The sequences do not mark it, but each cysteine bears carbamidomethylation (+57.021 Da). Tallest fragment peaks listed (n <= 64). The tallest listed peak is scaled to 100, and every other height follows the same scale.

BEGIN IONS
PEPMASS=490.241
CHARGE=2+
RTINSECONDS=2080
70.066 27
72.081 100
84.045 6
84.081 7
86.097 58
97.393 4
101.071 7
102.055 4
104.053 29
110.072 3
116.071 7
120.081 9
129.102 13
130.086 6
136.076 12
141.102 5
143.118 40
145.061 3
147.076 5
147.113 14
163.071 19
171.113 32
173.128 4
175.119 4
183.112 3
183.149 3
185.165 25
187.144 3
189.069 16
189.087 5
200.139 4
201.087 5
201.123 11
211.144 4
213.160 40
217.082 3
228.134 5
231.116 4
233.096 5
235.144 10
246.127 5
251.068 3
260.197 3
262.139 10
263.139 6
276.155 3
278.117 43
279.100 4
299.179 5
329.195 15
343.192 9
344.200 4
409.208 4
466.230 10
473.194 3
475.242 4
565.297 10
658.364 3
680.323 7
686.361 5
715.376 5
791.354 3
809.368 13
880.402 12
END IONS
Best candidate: VAEDVGFDK, probability 99%
Mods: none
Formula: C43H66N10O16
Monoisotopic mass: 978.4658 Da
Explained intensity: 40%
Cleavages seen: 8 of 8
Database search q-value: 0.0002
Peak labels: 147.113 -> y1+; 262.139 -> y2+; 409.208 -> y3+; 466.230 -> y4+; 565.297 -> y5+; 680.323 -> y6+; 809.368 -> y7+; 880.402 -> y8+; 171.113 -> b2+; 129.102 -> y1-H2O+; 130.086 -> y1-NH3+; 791.354 -> y7-H2O+; 143.118 -> a2+; 72.081 -> imm V; 84.045 -> imm E-H2O; 84.081 -> imm K-NH3; 102.055 -> imm E; 120.081 -> imm F

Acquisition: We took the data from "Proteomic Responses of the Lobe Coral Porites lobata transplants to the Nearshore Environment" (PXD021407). The sample was obtained from Porites lobata. Proteins were subjected to digestion with trypsin. Instrument = Q Exactive; fragmentation = HCD.